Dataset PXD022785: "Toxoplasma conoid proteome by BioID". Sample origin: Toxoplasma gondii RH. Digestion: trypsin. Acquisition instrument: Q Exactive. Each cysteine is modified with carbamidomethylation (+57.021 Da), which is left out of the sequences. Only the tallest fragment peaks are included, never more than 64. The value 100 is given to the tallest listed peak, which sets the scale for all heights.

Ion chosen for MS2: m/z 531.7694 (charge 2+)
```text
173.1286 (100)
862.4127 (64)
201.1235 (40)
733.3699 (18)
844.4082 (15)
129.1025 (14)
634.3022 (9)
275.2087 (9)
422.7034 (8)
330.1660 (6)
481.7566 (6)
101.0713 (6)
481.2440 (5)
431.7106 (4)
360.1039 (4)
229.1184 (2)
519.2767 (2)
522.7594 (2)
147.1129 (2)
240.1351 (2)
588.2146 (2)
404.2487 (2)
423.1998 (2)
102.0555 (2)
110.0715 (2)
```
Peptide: TVEVDDEKK
Confidence: firm
PTMs: none | Monoisotopic mass: 1061.5241 Da | Explained intensity: 95% | Cleavages seen: 8 of 8 | Protein match: 40S ribosomal protein S6 (BN1205_008650, B9PVR5) | Residues: 15-23 | Protein's organism: Toxoplasma gondii | Precursor neutral mass: 1061.524 Da | Order taken from the database: none
Fragment ions:
y1	147.1129
y2	275.2087
y3	404.2487
y4	519.2767
y5	634.3022
y6	733.3699
y7	862.4127
y7^2	431.7106
y8^2	481.2440
b2	201.1235
b3	330.1660
y1-H2O	129.1025
y7-H2O	844.4082
y7-H2O^2	422.7034
y7-NH3^2	423.1998
a2	173.1286
precursor-H2O^2	522.7594
internal VE	229.1184
internal DDE	360.1039
E immonium	102.0555